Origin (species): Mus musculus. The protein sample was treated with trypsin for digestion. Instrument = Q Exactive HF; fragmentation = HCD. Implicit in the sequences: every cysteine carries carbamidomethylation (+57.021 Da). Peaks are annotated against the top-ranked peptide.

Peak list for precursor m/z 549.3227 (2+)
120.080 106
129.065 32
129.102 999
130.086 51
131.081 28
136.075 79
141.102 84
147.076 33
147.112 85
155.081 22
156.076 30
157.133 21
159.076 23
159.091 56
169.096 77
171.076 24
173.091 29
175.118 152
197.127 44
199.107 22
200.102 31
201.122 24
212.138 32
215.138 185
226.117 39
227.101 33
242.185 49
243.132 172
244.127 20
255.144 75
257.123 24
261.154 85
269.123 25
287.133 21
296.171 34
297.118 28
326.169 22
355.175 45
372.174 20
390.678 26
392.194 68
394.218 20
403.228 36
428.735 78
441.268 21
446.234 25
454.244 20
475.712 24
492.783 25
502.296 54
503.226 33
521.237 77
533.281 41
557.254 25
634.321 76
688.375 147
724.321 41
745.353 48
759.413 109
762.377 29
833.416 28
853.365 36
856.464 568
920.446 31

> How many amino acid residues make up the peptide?
9 residues.

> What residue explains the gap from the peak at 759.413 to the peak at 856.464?
Observed 97.051, residue mass 97.053, matched to proline (P).

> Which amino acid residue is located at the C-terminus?
Arginine, written R.

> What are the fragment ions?
y1 = 175.118 | y3 = 403.228 | y4 = 502.296 | y5 = 688.375 | y6 = 759.413 | y7 = 856.464 | y7++ = 428.735 | y8++ = 492.783 | b2 = 242.185 | b4-NH3++ = 197.127 | PAW internal = 355.175 | PAWV internal = 454.244 | imm W = 159.091

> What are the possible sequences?
LKPAWVLDR (99%)

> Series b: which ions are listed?
b2.

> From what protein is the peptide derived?
Glycogen debranching enzyme (Agl, F8VPN4), residues 244 to 252.

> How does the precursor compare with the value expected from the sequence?
m/z calculated: 549.3269. Resulting error: -7.7 ppm.

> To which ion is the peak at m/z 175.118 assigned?
At m/z 175.118 the ion is y1, which denotes the last residue (R), charge 1+.